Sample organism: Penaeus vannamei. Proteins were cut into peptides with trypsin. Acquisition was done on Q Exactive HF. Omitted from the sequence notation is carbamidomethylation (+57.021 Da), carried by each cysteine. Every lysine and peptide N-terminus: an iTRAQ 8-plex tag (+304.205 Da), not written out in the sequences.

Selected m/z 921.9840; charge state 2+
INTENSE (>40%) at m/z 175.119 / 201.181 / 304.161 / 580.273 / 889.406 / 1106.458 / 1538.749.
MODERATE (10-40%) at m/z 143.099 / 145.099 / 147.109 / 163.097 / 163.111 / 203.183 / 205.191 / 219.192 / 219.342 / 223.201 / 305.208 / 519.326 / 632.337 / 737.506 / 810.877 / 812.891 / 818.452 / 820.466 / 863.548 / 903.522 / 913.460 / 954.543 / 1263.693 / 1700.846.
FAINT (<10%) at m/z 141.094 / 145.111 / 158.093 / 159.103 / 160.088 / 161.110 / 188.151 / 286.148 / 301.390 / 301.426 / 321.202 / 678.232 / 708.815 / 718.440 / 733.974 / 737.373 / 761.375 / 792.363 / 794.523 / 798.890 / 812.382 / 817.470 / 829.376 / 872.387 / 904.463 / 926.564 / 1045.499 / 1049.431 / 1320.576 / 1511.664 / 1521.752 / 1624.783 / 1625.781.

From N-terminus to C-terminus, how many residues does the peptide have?
The peptide is 10 residues long.

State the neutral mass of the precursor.
Multiplying (m/z − 1.00728) by 2 gives a neutral mass of 1841.953 Da.

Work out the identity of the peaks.
y1 = 175.119 | y2 = 304.161 | y4 = 580.273 | y6 = 792.363 | y7 = 889.406 | y8 = 1049.431 | y9 = 1106.458 | b1 = 737.506 | b2 = 794.523 | b6 = 1263.693 | y1-17 = 158.093 | y2-18 = 286.148 | y7-17 = 872.387 | a3 = 926.564 | parent-17^2 = 913.460

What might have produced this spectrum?
KGCPPDFEER (secure, 99%)

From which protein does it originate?
Pacifastin light chain (C7M84_012148, A0A423SZH0), residues 214 to 223 (not unique: other genes encoding it, 2).

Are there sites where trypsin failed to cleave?
1, namely after K1.

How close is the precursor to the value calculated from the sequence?
Theoretical m/z = 921.9850, thus error = -1.1 ppm.